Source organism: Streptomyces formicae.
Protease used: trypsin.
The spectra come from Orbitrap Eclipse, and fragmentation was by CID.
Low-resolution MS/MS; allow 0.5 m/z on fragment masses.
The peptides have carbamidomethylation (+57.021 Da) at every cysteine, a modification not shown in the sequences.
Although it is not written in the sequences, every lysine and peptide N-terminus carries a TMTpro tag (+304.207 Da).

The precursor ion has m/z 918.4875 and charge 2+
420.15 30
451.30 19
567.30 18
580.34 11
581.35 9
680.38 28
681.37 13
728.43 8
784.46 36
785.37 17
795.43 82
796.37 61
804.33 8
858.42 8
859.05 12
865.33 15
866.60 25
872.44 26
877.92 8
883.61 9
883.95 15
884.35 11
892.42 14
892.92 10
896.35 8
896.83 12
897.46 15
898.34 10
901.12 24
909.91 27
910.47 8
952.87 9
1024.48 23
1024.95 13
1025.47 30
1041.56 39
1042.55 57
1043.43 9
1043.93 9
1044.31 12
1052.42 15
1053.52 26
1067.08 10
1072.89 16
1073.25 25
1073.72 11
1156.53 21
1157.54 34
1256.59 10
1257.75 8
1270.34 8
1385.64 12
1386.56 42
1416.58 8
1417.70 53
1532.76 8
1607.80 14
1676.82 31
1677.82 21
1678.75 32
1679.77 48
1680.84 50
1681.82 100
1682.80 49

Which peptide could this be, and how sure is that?
- DFIDQEGFEK - 99%

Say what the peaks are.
[(795.43, "b4"), (1041.56, "y6"), (784.46, "y4"), (420.15, "b1"), (680.38, "b3"), (1024.48, "y6-NH3 or a6"), (1156.53, "y7"), (451.30, "y1"), (567.30, "b2"), (785.37, "y4 iso1"), (1052.42, "b6"), (681.37, "b3 iso1"), (1385.64, "b9"), (580.34, "y2"), (1256.59, "b8"), (896.35, "y5-NH3"), (1257.75, "b8 iso1")]

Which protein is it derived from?
Sulfurtransferase (KY5_3789c, A0A291QBE7), residues 58 to 67.